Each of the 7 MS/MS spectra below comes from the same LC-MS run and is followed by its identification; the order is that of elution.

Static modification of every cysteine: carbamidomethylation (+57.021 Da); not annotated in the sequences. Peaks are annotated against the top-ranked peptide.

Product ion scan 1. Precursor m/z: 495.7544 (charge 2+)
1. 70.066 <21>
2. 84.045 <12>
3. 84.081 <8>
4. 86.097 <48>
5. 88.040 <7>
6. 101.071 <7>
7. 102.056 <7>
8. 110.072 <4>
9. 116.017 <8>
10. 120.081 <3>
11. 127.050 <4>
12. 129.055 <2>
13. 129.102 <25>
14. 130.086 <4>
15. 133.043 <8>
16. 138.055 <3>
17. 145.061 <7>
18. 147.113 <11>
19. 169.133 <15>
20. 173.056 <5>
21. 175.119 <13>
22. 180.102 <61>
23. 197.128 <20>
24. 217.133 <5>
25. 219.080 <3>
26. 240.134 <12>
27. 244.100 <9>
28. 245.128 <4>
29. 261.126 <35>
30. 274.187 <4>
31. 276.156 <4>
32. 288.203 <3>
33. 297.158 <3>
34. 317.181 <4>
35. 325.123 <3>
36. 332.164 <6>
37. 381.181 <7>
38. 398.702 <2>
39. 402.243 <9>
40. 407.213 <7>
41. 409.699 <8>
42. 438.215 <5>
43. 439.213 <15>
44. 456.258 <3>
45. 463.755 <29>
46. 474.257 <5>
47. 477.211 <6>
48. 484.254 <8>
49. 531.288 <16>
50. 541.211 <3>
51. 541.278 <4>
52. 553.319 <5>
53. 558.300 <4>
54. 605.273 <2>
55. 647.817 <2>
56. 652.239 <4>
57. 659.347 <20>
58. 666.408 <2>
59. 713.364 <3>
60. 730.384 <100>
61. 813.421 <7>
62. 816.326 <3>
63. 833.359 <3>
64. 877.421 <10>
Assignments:
* 175.119 = y1 +R
* 274.187 = y2 +V
* 402.243 = y3 +Q
* 531.288 = y4 +E
* 659.347 = y5 +Q
* 730.384 = y6 +A
* 877.421 = y7 +M[Oxidation]
* 439.213 = y7^2+
* 261.126 = b2 +LM[Oxidation]
* 332.164 = b3 +A
* 713.364 = y6-NH3
* 813.421 = y7-CH4SO
* 407.213 = y7-CH4SO^2+
* 197.128 = b2-CH4SO
* 463.755 = parent-CH4SO^2+
* 219.080 = int M[Oxidation]A
* 84.045 = immonium E-H2O
* 86.097 = immonium L/I
* 101.071 = immonium Q
* 102.056 = immonium E
ID: LM[Oxidation]AQEQVR
Match probability: 99%
Other contenders: none
Modifications: oxidation on M2 | Explained intensity: 54% | Observed mass: 989.494 Da

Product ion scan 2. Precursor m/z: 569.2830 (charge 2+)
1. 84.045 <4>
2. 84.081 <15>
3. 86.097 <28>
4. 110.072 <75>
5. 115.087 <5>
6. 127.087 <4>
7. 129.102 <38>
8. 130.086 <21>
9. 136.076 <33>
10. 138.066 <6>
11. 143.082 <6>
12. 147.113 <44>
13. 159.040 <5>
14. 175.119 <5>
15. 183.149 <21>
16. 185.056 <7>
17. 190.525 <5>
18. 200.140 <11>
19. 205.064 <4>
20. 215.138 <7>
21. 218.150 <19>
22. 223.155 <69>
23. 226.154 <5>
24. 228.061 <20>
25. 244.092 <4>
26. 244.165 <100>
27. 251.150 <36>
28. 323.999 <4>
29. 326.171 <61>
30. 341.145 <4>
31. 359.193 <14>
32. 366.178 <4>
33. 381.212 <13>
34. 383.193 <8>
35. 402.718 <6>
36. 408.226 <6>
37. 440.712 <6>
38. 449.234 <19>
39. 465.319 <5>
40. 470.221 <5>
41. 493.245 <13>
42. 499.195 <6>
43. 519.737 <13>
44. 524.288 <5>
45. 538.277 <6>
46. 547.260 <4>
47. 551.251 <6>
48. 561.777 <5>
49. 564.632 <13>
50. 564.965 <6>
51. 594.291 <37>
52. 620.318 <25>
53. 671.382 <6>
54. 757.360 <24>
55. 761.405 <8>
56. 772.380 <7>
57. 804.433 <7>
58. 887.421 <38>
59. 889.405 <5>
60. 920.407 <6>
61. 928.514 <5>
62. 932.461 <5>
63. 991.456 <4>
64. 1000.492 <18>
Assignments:
* 147.113 = y1 +K
* 218.150 = y2 +A
* 381.212 = y3 +Y
* 772.380 = y6 +EVY
* 887.421 = y7 +N[Deamidated]
* 1000.492 = y8 +I
* 251.150 = b2 +HI
* 366.178 = b3 +N[Deamidated]
* 594.291 = b5 +EV
* 757.360 = b6 +Y
* 920.407 = b7 +Y
* 991.456 = b8 +A
* 129.102 = y1-H2O
* 130.086 = y1-NH3
* 200.140 = y2-H2O
* 223.155 = a2
* 84.045 = immonium E-H2O
* 84.081 = immonium K-NH3
* 86.097 = immonium L/I
* 110.072 = immonium H
* 136.076 = immonium Y
ID: HIN[Deamidated]EVYYAK
Match probability: 99%
Other contenders: none
Modifications: deamidation on N3 | Explained intensity: 53% | Observed mass: 1136.551 Da

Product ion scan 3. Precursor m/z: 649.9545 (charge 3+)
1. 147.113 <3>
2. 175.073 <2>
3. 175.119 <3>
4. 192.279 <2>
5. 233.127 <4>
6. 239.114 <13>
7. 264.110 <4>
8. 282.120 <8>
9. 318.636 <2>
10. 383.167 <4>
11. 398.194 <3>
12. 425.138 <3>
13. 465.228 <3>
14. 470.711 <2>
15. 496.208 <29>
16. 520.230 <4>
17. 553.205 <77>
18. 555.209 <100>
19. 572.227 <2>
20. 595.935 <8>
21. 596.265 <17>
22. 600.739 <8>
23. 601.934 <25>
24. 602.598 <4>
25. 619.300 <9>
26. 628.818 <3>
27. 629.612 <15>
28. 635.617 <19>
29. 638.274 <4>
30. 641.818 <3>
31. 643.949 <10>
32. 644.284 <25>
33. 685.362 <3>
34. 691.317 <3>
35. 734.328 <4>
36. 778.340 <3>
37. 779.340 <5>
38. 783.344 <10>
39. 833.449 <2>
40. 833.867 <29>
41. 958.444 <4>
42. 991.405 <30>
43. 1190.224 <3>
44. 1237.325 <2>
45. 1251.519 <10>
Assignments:
* 175.119 = y1 +R
* 520.230 = y4 +CGQ
* 619.300 = y5 +V
* 734.328 = y6 +D
* 991.405 = y8 +PC
* 496.208 = y8^2+
* 1251.519 = y10 +PY
* 783.344 = y13^2+ +GEK
* 833.867 = y14^2+ +T
* 601.934 = y15^3+ +H
* 282.120 = b2 +[Carbamyl]-TH
* 383.167 = b3 +T
* 264.110 = b2-H2O
* 470.711 = b8-NH3^2+
* 643.949 = parent-H2O^3+
* 644.284 = parent-NH3^3+
ID: [Carbamyl]-THTGEKPYPCDVCGQR
Match probability: 99%
Other contenders: none
Modifications: carbamylation on the N-terminus | Explained intensity: 39% | Observed mass: 1946.842 Da

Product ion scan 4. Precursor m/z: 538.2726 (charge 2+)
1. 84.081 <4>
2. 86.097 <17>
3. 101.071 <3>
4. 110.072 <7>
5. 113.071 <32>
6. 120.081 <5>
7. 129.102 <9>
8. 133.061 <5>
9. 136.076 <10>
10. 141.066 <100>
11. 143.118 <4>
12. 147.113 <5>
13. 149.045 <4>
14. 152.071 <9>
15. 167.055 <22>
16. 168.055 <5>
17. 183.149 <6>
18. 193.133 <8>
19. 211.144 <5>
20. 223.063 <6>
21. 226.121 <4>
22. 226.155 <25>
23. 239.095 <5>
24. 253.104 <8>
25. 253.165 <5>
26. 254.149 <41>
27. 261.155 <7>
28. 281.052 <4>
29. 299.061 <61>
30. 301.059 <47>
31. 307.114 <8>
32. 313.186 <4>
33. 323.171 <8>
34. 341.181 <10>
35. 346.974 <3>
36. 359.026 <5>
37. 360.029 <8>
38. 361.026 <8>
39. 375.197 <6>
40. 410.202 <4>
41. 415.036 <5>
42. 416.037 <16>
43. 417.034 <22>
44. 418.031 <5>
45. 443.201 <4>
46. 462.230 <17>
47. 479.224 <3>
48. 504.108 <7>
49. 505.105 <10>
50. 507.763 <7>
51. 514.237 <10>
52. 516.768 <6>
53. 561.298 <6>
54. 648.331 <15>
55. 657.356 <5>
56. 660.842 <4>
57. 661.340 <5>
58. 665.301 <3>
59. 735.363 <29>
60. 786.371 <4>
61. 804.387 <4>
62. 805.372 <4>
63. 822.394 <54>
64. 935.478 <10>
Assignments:
* 147.113 = y1 +K
* 261.155 = y2 +N
* 375.197 = y3 +N
* 462.230 = y4 +S
* 561.298 = y5 +V
* 648.331 = y6 +S
* 735.363 = y7 +S
* 822.394 = y8 +S
* 935.478 = y9 +L
* 141.066 = b1 +[Carbamyl]-P
* 254.149 = b2 +L
* 341.181 = b3 +S
* 129.102 = y1-H2O
* 804.387 = y8-H2O
* 805.372 = y8-NH3
* 323.171 = b3-H2O
* 410.202 = b4-H2O
* 113.071 = a1
* 226.155 = a2
* 313.186 = a3
* 84.081 = immonium K-NH3
* 86.097 = immonium L/I
ID: [Carbamyl]-PLSSSVSNNK
Match probability: 99%
Other contenders: none
Modifications: carbamylation on the N-terminus | Explained intensity: 52% | Observed mass: 1074.531 Da

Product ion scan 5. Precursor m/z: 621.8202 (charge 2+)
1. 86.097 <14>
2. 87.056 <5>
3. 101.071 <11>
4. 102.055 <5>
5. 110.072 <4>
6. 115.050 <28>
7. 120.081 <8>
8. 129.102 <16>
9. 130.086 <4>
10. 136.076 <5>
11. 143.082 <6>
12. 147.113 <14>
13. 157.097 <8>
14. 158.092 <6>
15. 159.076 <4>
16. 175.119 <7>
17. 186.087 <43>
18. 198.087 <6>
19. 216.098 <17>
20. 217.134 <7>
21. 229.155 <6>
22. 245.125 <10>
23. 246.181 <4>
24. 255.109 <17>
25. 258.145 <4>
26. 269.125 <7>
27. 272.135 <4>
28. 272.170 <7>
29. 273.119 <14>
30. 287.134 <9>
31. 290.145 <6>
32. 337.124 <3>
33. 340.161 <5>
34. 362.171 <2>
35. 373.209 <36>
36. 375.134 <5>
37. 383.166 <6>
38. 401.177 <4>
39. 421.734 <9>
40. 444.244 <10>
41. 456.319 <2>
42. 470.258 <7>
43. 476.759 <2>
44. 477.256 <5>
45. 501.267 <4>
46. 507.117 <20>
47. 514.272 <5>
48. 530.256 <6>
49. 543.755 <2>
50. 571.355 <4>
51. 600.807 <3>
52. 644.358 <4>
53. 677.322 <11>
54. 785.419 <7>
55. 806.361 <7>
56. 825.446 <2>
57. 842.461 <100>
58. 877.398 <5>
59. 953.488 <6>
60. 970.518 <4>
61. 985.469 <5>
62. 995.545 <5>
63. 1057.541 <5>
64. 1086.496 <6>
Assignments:
* 147.113 = y1 +K
* 373.209 = y3 +PE
* 444.244 = y4 +A
* 644.358 = y6 +SL
* 842.461 = y8 +PT
* 421.734 = y8^2+
* 970.518 = y9 +Q
* 1057.541 = y10 +S
* 115.050 = b1 +[Carbamyl]-A
* 186.087 = b2 +A
* 273.119 = b3 +S
* 401.177 = b4 +Q
* 129.102 = y1-H2O
* 130.086 = y1-NH3
* 258.145 = y2-H2O
* 953.488 = y9-NH3
* 476.759 = y9-H2O^2+
* 255.109 = b3-H2O
* 383.166 = b4-H2O
* 87.056 = a1
* 158.092 = a2
* 245.125 = a3
* 159.076 = int AS
* 198.087 = int SQ-H2O
* 216.098 = int SQ
* 269.125 = int ASQ-H2O
* 287.134 = int ASQ
* 470.258 = int PTSLA
* 86.097 = immonium L/I
* 101.071 = immonium Q
* 102.055 = immonium E
ID: [Carbamyl]-AASQPTSLAPEK
Match probability: 99%
Other contenders: none
Modifications: carbamylation on the N-terminus | Explained intensity: 69% | Observed mass: 1241.626 Da

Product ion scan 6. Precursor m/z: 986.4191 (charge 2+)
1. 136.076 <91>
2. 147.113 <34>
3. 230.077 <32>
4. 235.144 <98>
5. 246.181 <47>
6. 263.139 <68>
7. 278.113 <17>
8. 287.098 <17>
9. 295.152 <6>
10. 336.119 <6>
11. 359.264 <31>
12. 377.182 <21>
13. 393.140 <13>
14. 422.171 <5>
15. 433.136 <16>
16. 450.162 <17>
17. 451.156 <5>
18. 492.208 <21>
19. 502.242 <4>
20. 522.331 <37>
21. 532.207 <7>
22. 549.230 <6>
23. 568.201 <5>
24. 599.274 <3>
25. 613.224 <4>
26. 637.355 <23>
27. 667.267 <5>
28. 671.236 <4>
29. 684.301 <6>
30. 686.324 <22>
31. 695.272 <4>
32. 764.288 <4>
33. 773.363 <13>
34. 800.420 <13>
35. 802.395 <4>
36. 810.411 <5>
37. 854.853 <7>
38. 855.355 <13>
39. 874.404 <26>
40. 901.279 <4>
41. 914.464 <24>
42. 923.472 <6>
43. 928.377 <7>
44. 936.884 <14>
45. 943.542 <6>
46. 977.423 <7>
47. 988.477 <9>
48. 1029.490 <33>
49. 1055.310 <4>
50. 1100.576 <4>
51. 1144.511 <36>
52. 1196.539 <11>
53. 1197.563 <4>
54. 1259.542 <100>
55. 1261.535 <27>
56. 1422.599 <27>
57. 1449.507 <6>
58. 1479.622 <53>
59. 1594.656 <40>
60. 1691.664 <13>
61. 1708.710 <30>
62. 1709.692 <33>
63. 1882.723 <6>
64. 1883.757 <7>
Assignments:
* 147.113 = y1 +K
* 246.181 = y2 +V
* 359.264 = y3 +I
* 522.331 = y4 +Y
* 637.355 = y5 +D
* 800.420 = y6 +Y
* 914.464 = y7 +N
* 1029.490 = y8 +D
* 1144.511 = y9 +D
* 1259.542 = y10 +D
* 1422.599 = y11 +Y
* 1479.622 = y12 +G
* 1594.656 = y13 +D
* 1708.710 = y14 +N
* 854.853 = y14^2+
* 263.139 = b2 +VY
* 377.182 = b3 +N
* 492.208 = b4 +D
* 549.230 = b5 +G
* 1449.507 = b12
* 1691.664 = y14-NH3
* 532.207 = b5-NH3
* 695.272 = b6-NH3
* 235.144 = a2
* 230.077 = int ND
* 278.113 = int YN
* 287.098 = int NDG
* 336.119 = int DGY
* 393.140 = int YND
* 450.162 = int YNDG
* 136.076 = immonium Y
* 855.355 = y14^2+ isotope
ID: VYNDGYDDDNYDYIVK picked at isotope +1
Match probability: 90%
Other contenders: none
Modifications: none | Explained intensity: 77% | Observed mass: 1970.824 Da (M+1 peak)

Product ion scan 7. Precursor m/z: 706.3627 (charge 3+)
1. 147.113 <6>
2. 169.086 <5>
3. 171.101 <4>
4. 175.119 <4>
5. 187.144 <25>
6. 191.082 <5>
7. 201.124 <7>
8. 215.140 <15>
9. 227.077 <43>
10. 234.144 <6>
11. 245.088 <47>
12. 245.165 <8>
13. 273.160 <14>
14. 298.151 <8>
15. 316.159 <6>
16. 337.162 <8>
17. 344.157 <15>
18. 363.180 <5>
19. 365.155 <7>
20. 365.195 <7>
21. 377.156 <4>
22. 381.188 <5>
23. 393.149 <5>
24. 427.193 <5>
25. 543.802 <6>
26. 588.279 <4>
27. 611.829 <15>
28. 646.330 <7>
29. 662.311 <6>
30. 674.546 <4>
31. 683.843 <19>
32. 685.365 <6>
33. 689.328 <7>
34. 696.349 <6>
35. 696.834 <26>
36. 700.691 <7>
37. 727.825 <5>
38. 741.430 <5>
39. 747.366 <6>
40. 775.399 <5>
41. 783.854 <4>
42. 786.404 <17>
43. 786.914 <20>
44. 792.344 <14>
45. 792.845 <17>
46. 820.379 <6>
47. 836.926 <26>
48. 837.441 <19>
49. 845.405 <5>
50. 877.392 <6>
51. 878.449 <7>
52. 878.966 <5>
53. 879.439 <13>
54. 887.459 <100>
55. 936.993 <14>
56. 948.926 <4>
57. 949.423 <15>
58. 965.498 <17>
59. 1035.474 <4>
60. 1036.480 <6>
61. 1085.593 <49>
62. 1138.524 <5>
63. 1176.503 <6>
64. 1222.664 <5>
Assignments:
* 175.119 = y1 +R
* 1085.593 = y10
* 1222.664 = y11 +H
* 611.829 = y11^2+
* 786.404 = y14^2+ +YSV
* 836.926 = y15^2+ +T
* 887.459 = y16^2+ +T
* 936.993 = y17^2+ +V
* 965.498 = y18^2+ +G
* 245.088 = b3 +[Carbamyl]-GSG
* 344.157 = b4 +V
* 878.449 = y16-H2O^2+
* 227.077 = b3-H2O
* 427.193 = b5-H2O
* 877.392 = b9-H2O
* 316.159 = a4
* 700.691 = parent-NH3^3+
* 201.124 = int VT
ID: [Carbamyl]-GSGVTTYSVHPGTVQSELVR
Match probability: 90%
Other contenders: none
Modifications: carbamylation on the N-terminus | Explained intensity: 50% | Observed mass: 2116.066 Da

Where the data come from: Sampled organism(s): Homo sapiens. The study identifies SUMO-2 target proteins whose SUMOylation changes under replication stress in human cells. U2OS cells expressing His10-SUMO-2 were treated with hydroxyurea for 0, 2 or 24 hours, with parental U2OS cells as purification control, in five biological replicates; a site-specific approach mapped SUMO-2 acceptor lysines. The sample: strain: U2OS; extract: His10-SUMO-2 conjugate purification (denaturing). Peptides were produced with trypsin as the protease. Precursor fragmentation: HCD.